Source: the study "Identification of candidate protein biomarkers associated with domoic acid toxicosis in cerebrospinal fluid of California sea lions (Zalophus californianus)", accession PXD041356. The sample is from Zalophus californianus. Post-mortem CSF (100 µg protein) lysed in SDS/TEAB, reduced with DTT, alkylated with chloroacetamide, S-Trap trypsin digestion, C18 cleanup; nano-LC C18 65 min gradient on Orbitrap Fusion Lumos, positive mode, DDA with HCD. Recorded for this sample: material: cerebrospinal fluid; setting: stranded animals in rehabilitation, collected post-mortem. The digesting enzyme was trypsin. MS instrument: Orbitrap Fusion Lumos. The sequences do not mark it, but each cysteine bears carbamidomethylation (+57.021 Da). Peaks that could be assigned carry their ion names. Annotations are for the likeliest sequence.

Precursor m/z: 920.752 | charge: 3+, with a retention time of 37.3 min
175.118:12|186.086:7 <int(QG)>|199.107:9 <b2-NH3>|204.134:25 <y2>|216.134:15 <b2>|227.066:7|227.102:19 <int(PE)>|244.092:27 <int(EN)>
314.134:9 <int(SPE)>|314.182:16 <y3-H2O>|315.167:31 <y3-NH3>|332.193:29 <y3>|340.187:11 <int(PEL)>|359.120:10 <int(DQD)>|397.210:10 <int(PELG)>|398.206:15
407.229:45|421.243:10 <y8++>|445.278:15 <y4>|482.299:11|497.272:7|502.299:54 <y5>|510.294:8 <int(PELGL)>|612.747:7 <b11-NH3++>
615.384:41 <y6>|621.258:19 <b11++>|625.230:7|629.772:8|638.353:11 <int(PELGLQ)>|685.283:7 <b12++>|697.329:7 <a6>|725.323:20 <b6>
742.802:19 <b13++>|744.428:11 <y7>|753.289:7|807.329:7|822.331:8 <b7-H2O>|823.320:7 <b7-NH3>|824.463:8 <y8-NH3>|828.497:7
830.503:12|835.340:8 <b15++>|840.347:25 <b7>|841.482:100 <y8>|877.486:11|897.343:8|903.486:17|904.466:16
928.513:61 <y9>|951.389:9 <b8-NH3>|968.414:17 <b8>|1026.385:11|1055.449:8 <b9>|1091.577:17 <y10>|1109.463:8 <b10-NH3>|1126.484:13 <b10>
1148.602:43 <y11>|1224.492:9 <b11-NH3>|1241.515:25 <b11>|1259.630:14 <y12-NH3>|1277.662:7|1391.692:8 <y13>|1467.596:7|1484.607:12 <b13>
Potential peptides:
- SKEENHDQSADQDQGYSPELGLQGK	near certain
Matched intensity: 79%
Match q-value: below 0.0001
Protein's organism: Zalophus californianus
Neutral mass: 2759.234 Da
Residues the ladder does not order: S1-K2, E3-H6, G24-K25